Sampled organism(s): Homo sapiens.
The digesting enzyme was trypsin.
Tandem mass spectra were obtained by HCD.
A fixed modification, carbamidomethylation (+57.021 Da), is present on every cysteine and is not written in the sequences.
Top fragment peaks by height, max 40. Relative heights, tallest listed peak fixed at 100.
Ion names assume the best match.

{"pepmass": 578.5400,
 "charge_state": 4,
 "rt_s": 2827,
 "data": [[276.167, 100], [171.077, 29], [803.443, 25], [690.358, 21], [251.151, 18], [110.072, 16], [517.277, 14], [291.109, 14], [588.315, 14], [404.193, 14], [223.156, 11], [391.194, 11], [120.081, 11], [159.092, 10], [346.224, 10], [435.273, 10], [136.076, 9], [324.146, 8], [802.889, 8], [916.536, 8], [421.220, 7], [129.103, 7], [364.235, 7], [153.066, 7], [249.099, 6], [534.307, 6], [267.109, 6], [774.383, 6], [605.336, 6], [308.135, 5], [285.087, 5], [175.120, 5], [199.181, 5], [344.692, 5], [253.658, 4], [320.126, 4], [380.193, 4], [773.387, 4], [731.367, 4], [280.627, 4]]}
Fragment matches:
m/z 110.07: imm. H
m/z 136.08: imm. Y
m/z 159.09: imm. W
m/z 175.12: y1
m/z 223.16: int(HI-CO)
m/z 249.10: int(EH-H2O)
m/z 251.15: int(HI)
m/z 267.11: int(EH)
m/z 276.17: y2
m/z 280.63: y4-NH3^2+
m/z 291.11: b2-H2O
m/z 364.24: int(HIL)
m/z 380.19: int(EHI)
m/z 391.19: y3
m/z 404.19: b3-H2O
m/z 435.27: int(HILA)
m/z 517.28: b4-H2O
m/z 588.32: b5-H2O
m/z 690.36: y5
m/z 774.38: y12^2+
m/z 802.89: y13^2+
m/z 803.44: y6
m/z 916.54: y7
Proposed sequence: [+42.0106]-EHILATGSYDEHILLWDTR [90%]
Mods: acetylation on the N-terminus; Chemical formula: C104H155N27O33; Theoretical neutral mass: 2310.1281 Da; Intensity explained: 73%; From protein: Diphthine methyltransferase (DPH7, Q9BTV6); Organism: Homo sapiens; Stretches of unproven order: E1-T6, S8-H12, L15-W16